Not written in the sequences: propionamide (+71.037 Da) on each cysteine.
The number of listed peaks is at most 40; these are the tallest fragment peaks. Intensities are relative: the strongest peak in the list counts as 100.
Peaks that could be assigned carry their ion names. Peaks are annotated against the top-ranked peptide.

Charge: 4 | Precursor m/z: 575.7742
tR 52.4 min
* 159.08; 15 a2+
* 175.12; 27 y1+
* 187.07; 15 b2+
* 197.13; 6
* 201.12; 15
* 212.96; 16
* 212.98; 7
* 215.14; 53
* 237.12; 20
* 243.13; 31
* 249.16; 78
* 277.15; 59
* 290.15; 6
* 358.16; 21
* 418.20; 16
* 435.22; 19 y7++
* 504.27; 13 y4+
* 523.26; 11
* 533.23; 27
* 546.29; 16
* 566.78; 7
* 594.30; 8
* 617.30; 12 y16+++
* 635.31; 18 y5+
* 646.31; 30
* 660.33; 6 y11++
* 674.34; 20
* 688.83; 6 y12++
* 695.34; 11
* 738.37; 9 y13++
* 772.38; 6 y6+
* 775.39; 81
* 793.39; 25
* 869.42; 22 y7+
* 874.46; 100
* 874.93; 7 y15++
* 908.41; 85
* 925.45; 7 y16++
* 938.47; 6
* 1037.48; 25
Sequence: GETYTCVVGHEALPHMVTER
Chance of being right: 99%
PTMs: only the fixed ones; Precursor error: -2.1 ppm; Share of listed intensity explained: 19%; Measured neutral mass: 2299.068 Da
Looks chimeric with: LEDFLDNER, charge 2, m/z 575.77; its peaks: b2+ 243.13, b3+ 358.16, y3+ 418.20, y4+ 533.23, y5+ 646.31, y7+ 908.41

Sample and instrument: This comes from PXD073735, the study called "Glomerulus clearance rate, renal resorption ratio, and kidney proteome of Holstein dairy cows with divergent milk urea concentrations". The sample was sourced from Bos taurus. Recorded for this sample: strain: German Holstein; material: kidney cortex and medulla; medium: total mixed ration, 15% crude protein. Digested with trypsin. Instrument: Q Exactive HF.